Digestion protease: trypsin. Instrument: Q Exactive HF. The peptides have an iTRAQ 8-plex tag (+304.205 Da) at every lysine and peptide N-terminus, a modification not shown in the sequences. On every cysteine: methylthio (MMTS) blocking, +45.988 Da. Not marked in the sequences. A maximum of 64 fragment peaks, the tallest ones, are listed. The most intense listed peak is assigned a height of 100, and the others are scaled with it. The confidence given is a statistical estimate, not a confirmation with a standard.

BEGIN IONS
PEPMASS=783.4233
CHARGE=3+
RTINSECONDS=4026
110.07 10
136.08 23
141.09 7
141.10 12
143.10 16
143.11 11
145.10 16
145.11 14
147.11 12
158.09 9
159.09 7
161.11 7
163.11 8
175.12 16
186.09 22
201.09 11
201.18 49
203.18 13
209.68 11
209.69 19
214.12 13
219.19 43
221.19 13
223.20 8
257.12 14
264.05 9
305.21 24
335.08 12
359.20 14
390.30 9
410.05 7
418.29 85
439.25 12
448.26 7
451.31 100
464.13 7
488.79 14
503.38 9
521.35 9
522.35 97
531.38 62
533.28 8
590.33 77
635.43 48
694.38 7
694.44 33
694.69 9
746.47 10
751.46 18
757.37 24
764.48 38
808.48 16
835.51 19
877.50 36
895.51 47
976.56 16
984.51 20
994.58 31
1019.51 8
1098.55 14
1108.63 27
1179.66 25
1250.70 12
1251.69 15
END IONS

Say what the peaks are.
y1 451.31
y2 522.35
y3 635.43
y4 764.48
y5 835.51
y6 984.51
y7 1098.55
b1 418.29
b2 531.38
b3 694.44
b4 751.46
b5 808.48
b6 895.51
b7 994.58
b8 1108.63
b9 1179.66
b10 1250.70
y4-H2O 746.47
b6-H2O 877.50
b7-H2O 976.56
a1 390.30
a2 503.38
int NA-CO 158.09
int NA 186.09
int AE 201.09
int VN 214.12
int NAA 257.12
int NC 264.05
int ANC 335.08
int NCAE 464.13
Y immonium 136.08
cleaved tag 305.21

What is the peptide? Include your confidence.
IIYGGSVNAANCAELAK
Match probability: 0.99

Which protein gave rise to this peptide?
Triosephosphate isomerase, chloroplastic (LOC123104574, A0A3B6KN33), residues 252 to 268 (shared; other genes: 2).

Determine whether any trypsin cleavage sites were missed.
Zero.

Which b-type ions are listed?
b1, b2, b3, b4, b5, b6, b7, b8, b9 and b10.